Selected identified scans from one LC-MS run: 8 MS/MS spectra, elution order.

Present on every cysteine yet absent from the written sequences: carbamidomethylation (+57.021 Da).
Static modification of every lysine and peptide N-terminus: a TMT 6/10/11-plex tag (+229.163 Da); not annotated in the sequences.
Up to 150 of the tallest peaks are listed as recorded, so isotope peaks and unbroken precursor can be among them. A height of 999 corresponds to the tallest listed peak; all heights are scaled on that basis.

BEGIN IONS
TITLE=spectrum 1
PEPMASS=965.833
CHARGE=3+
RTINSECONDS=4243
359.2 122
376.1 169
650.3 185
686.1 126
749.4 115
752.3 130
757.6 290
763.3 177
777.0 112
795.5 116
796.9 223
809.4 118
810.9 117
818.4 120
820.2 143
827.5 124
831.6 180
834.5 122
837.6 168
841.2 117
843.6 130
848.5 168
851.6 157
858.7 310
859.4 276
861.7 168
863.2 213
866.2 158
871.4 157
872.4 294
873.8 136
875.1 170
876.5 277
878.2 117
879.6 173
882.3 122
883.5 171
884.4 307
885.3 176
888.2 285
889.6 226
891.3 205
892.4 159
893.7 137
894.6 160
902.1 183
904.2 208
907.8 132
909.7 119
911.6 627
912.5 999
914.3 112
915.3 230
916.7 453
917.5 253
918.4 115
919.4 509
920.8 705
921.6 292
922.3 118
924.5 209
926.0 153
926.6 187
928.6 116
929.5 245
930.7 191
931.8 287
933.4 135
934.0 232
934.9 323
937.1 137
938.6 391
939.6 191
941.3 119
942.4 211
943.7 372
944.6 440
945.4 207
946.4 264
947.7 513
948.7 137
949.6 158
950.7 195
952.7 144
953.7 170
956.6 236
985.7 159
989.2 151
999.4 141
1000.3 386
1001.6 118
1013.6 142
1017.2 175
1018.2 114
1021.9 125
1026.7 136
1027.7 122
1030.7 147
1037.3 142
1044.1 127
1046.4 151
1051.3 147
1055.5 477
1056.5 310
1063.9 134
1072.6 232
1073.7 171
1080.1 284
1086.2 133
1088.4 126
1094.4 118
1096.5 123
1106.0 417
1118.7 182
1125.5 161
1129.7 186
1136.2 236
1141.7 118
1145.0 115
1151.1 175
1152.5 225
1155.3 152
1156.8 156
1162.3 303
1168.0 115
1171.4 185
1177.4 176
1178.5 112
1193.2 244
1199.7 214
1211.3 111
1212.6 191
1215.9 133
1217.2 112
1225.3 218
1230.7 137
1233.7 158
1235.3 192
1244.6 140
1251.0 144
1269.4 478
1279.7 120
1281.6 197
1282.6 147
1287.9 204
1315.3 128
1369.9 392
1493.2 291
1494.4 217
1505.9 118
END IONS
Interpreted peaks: y3 or b1 (359.2); b5 (809.4); y15²⁺ (872.4); b14²⁺ (912.5); y16²⁺ (920.8); y8 (943.7); b6 (956.6); y18²⁺ (1044.1); b7 (1055.5); b7 iso1 (1056.5); y9 (1072.6); y9 iso1 (1073.7); b17²⁺ (1106.0); y21²⁺ or b19²⁺ (1212.6); y22²⁺ or b20²⁺ (1269.4)
Top hit: ELSIHFVPGNCQLVEEEVNIPSR 90%

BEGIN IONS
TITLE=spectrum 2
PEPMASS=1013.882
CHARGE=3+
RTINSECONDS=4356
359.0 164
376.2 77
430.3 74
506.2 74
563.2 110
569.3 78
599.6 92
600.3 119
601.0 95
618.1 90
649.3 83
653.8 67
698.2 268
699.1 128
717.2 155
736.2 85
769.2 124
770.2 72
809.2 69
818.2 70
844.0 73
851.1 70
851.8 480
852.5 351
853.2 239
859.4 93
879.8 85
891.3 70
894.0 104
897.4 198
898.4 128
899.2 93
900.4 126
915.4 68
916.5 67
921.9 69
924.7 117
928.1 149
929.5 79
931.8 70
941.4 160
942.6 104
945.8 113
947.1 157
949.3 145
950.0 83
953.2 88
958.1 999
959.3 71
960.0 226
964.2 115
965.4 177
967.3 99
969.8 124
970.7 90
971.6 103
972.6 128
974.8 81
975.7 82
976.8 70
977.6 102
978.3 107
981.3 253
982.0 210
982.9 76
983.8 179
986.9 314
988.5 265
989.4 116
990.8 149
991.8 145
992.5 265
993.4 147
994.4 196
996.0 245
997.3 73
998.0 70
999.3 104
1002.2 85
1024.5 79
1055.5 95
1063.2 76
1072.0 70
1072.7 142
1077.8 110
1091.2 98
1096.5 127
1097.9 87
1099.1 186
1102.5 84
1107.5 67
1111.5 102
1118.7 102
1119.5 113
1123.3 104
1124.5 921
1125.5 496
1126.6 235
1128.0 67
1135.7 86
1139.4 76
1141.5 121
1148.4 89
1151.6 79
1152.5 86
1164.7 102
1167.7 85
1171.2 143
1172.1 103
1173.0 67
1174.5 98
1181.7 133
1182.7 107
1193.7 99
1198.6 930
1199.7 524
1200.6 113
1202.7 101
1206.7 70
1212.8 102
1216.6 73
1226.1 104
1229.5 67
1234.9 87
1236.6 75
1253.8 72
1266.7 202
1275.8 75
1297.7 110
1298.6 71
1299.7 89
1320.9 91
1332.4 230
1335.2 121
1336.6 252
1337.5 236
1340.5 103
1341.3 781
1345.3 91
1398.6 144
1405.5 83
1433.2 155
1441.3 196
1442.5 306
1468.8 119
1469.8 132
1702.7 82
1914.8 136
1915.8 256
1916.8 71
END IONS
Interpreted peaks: y5²⁺ (430.3); b3 (569.3); y9²⁺ (649.3); b4 (698.2); b4 iso1 (699.1); y13²⁺ (851.8); y5 (859.4); b15²⁺ (921.9); y15²⁺ (958.1); b16²⁺ (969.8); y6 (988.5); y6 iso1 (989.4); b7-H2O (994.4); y17²⁺ (1072.0); b18²⁺ (1091.2); b8-H2O (1107.5); y8 (1198.6); y8 iso1 (1199.7); y9 (1297.7); y9 iso1 (1298.6); b20²⁺ (1335.2); y22²⁺ (1341.3); b22²⁺ (1433.2); y11 (1468.8); y11 iso1 (1469.8); y15 (1914.8)
Top hit: EPLEAENIPDSFGNVPLEMKPVR 98%

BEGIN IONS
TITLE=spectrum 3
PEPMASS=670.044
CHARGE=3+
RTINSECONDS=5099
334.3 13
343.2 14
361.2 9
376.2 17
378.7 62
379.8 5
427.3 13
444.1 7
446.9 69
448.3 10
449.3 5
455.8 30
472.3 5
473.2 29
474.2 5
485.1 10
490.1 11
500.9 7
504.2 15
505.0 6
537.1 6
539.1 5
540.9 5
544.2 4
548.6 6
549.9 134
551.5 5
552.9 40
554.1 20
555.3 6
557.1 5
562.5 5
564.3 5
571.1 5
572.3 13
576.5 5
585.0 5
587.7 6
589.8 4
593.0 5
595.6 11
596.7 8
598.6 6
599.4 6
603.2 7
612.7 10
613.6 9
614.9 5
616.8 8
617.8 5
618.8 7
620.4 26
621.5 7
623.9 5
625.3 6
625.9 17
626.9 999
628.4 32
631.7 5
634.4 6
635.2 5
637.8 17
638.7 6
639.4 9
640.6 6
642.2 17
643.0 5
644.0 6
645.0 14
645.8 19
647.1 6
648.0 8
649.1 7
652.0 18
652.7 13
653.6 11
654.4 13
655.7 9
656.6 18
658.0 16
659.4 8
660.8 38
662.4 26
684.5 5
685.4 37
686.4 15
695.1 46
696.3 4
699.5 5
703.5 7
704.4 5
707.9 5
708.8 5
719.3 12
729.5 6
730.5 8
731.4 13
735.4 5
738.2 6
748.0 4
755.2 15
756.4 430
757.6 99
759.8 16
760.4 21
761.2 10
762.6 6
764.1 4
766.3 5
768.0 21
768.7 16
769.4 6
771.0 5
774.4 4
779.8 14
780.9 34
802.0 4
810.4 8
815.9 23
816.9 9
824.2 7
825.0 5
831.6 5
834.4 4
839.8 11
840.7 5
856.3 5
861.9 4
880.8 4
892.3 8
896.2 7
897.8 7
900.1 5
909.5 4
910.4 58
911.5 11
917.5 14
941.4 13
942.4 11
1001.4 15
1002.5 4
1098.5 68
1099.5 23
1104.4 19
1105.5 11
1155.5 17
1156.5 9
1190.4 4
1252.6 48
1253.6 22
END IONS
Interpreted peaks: b6²⁺ (378.7); b8-H2O²⁺ (446.9); b8²⁺ (455.8); y3-NH3 (473.2); y3-NH3 iso1 (474.2); y9²⁺ (549.9); b10²⁺ (552.9); y11²⁺ (626.9); y12²⁺ (662.4); b5 (685.4); b5 iso1 (686.4); b6 (756.4); b14²⁺ (760.4); b8 (910.4); b8 iso1 (911.5); y9 (1098.5); y9 iso1 (1099.5); y11 (1252.6); y11 iso1 (1253.6)
Top hit: AAISLAPGPPPFGLEWR 99%

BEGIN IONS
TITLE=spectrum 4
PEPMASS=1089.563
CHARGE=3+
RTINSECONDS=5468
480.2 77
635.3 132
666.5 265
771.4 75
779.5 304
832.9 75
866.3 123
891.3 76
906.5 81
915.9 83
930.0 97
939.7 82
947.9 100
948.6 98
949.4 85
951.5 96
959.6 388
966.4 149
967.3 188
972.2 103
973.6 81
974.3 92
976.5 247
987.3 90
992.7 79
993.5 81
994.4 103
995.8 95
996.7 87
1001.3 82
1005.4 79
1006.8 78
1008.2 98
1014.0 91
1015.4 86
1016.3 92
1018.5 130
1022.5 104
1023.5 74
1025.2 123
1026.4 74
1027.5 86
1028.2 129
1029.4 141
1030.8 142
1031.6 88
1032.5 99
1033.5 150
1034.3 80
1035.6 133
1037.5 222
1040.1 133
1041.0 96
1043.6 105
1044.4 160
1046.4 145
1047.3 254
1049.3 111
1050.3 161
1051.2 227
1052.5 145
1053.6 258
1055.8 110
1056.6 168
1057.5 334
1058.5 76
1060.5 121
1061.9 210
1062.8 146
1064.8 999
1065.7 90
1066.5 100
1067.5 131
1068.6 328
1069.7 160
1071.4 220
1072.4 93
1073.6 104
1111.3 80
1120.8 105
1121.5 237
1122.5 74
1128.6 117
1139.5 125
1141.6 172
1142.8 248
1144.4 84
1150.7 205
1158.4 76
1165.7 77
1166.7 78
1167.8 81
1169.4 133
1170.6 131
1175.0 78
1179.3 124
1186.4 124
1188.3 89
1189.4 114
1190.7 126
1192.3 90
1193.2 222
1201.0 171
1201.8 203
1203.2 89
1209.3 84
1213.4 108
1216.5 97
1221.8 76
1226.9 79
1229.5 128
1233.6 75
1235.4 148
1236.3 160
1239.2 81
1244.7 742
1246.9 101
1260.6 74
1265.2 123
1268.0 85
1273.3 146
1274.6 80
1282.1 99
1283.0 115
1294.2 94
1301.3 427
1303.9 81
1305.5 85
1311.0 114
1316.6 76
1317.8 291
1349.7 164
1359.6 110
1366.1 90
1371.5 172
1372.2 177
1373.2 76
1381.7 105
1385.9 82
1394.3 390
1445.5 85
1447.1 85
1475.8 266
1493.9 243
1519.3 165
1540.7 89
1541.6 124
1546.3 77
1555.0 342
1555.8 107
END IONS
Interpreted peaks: b2 (480.2); b3 (666.5); b4 (779.5); y16²⁺ (959.6); y17²⁺ (1016.3); y8 (1033.5); y18²⁺ (1064.8); b7 (1068.6); b7 iso1 (1069.7); b8 (1139.5); y20²⁺ (1150.7); y22²⁺ (1244.7); y23²⁺ (1301.3); b21²⁺ (1316.6); b10 (1349.7); y24²⁺ (1394.3); y25²⁺ (1475.8)
Top hit: SYWLSTTAPLPMMPVAEEEIRPYISR 90%

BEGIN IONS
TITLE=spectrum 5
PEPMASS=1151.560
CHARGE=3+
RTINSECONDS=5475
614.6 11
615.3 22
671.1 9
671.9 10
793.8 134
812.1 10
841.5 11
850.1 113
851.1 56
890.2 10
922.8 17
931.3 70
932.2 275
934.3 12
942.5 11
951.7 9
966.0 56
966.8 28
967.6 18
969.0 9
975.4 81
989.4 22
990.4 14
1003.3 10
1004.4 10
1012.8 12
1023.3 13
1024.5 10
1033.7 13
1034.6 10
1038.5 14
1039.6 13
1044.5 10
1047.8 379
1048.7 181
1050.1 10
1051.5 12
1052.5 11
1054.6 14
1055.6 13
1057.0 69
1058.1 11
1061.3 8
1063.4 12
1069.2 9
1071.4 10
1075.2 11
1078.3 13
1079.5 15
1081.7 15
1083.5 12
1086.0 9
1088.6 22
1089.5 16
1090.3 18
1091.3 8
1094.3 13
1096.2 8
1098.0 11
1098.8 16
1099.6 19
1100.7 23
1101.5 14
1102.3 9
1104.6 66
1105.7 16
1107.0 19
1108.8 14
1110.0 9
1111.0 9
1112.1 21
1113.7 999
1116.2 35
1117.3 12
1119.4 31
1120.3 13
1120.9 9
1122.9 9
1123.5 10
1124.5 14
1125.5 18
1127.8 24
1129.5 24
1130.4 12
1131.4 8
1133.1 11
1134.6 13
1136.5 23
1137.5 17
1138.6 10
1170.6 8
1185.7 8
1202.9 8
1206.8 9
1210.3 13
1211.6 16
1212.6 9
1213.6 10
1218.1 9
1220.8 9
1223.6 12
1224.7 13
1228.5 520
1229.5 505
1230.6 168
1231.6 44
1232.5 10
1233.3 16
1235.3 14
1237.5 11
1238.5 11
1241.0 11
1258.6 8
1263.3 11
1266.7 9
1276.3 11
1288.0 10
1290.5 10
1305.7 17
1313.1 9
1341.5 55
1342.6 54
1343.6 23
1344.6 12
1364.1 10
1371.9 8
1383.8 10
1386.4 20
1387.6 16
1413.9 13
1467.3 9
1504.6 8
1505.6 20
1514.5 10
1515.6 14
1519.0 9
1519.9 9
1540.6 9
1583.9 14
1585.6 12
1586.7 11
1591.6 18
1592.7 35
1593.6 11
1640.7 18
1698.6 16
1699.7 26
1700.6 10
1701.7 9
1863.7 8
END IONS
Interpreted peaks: b12²⁺ (793.8); b13²⁺ (850.1); b15-H2O²⁺ (966.0); b15²⁺ (975.4); b7 (989.4); b7 iso1 (990.4); b16-H2O²⁺ (1047.8); b8 (1136.5); b8 iso1 (1137.5); y10 (1228.5); y10 iso1 (1229.5); y11 (1341.5); y11 iso1 (1342.6)
Top hit: SQTSQDLFSYQALYSYIPQNDDELELR 90%

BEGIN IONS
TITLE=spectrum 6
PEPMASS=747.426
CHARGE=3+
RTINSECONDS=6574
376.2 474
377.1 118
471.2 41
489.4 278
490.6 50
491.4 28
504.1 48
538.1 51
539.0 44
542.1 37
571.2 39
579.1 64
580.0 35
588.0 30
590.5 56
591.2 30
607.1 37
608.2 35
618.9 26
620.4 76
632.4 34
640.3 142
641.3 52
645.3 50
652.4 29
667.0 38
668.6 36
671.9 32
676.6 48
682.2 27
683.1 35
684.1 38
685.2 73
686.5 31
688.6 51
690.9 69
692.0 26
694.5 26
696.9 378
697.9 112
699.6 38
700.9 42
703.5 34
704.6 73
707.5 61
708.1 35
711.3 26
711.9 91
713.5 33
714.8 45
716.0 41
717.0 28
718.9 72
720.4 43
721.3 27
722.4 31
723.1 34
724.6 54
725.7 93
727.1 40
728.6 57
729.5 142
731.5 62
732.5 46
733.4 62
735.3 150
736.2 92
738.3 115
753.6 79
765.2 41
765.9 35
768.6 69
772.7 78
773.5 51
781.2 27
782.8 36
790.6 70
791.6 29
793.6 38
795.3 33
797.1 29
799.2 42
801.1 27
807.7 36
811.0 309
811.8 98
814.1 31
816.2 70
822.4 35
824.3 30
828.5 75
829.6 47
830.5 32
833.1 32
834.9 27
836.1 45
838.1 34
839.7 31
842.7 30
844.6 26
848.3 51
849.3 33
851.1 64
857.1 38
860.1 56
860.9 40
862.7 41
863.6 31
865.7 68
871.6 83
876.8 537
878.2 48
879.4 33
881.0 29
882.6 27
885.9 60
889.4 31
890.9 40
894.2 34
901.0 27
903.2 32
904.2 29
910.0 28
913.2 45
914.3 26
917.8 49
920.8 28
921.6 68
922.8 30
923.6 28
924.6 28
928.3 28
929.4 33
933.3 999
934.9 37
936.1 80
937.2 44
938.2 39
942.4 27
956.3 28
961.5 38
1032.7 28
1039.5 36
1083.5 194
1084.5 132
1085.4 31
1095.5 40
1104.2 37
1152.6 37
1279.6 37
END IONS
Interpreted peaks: y1 (376.2); y1 iso1 (377.1); y2 (489.4); y3 (620.4); b9²⁺ (640.3); b10²⁺ (696.9); y10-H2O²⁺ or y10-NH3²⁺ (725.7); y4 (735.3); y4 iso1 (736.2); b12²⁺ (811.0); b13²⁺ (876.8); b14²⁺ (933.3); y6 (961.5); b7 (1083.5); b7 iso1 (1084.5); b9 (1279.6)
Top hit: EIVDSYFPVILDMIK 99%

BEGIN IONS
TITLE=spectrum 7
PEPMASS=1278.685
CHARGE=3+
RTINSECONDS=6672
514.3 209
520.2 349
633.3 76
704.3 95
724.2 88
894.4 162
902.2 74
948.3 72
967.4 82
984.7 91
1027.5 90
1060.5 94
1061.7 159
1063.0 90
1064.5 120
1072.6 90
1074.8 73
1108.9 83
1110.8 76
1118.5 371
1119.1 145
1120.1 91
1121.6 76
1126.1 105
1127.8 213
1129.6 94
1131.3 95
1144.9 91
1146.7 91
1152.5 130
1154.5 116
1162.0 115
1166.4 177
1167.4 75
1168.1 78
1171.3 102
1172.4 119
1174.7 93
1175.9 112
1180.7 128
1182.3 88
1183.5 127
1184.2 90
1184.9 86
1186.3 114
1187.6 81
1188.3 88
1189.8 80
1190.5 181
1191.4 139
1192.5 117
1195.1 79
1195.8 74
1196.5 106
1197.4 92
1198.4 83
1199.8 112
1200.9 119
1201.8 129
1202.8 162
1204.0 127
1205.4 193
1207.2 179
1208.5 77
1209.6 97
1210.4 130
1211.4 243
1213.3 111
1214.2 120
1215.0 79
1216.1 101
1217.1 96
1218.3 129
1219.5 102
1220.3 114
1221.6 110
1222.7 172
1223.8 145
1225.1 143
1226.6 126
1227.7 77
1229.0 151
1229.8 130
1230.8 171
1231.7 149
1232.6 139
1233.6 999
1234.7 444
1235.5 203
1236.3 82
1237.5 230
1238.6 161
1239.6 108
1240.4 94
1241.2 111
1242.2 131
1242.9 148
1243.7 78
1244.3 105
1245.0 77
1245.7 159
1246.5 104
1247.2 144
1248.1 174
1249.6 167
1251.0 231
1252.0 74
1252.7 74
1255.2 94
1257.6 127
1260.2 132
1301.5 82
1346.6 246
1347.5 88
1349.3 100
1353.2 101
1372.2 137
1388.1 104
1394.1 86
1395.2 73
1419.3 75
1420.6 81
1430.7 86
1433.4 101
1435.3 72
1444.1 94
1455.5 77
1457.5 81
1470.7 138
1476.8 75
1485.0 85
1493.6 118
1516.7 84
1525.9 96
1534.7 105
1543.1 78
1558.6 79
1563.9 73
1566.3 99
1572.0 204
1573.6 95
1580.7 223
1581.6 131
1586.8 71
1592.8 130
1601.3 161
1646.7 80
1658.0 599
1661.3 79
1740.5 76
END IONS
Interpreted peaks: b4 (514.3); y4 (520.2); y5 (633.3); y6 (704.3); b6 (724.2); b8 (894.4); b10 (1064.5); b21-H2O²⁺ or y10-H2O (1118.5); b11 (1121.6); b22²⁺ (1171.3); y21²⁺ (1207.2); y11 (1233.6); y11 iso1 (1234.7); y12 (1346.6); y12 iso1 (1347.5); y27²⁺ (1470.7); y13 (1493.6); b15 (1534.7); y14 (1580.7); y14 iso1 (1581.6); b30²⁺ (1601.3); b31²⁺ (1658.0)
Top hit: GGAVPIGIGIGNADITEM(ox)QTISFIPDFAVAIPTFR 90%

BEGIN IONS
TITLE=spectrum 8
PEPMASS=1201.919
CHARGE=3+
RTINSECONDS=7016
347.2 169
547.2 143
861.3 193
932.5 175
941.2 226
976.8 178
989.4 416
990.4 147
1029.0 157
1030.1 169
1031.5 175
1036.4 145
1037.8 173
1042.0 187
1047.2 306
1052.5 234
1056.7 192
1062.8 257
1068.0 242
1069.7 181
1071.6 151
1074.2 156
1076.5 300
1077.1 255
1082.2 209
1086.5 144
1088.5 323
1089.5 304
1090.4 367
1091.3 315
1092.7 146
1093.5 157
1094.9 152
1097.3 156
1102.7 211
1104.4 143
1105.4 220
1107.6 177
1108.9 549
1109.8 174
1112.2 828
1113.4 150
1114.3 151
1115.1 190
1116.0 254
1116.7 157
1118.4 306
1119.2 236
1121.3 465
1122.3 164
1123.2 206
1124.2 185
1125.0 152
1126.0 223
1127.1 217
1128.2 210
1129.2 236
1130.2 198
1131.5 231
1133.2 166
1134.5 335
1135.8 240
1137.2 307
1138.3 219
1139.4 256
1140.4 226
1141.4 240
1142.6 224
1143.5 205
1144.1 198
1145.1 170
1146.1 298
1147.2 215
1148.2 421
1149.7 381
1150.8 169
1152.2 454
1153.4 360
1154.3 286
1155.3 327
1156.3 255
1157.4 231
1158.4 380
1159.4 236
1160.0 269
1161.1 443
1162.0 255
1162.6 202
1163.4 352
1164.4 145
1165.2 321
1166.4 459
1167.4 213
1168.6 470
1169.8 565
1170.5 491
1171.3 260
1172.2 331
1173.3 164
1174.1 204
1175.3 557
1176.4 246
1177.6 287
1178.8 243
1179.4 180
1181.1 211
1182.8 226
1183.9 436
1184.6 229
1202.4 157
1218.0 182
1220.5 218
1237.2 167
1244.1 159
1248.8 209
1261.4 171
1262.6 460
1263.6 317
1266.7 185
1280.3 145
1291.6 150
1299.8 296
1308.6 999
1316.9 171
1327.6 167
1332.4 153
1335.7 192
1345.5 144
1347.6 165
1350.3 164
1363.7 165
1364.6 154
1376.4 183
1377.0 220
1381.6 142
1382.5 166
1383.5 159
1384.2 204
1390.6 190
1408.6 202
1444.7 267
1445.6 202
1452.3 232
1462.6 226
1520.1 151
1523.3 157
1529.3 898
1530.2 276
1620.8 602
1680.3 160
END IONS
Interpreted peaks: y3 (347.2); y5 (547.2); y8 (861.3); y9 (932.5); y10 (989.4); y10 iso1 (990.4); y21²⁺ (1071.6); b18²⁺ (1076.5); y11 (1090.4); y11 iso1 (1091.3); b19²⁺ (1112.2); b8 (1163.4); b8 iso1 (1164.4); b9 (1262.6); b9 iso1 (1263.6); b22²⁺ (1308.6); y13 (1381.6); b11-H2O (1444.7); b11-H2O iso1 (1445.6); b11 (1462.6); b27²⁺ (1529.3)
Top hit: LETTWMTAVSLSEMAAEAAYQTGADQASITAR 90%

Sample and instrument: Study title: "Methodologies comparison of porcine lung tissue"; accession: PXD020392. Species sampled: Sus scrofa domesticus. Lung proteins extracted by boiling in SDS/NP-40 lysis buffer, BCA and in-gel quantitation, TMT 11-plex labelling, peptide fractionation, Orbitrap LC-MS with MS2, SPS-MS3 or RTS-MS3 acquisition. The sample: material: lung tissue; tmt mix: control and hydrogen sulfide inhalation lung samples; fraction: fraction 4. The digesting enzyme was trypsin. Precursors were fragmented using CID; instrument: Orbitrap Fusion Lumos. Low-resolution MS/MS; allow 0.5 m/z on fragment masses.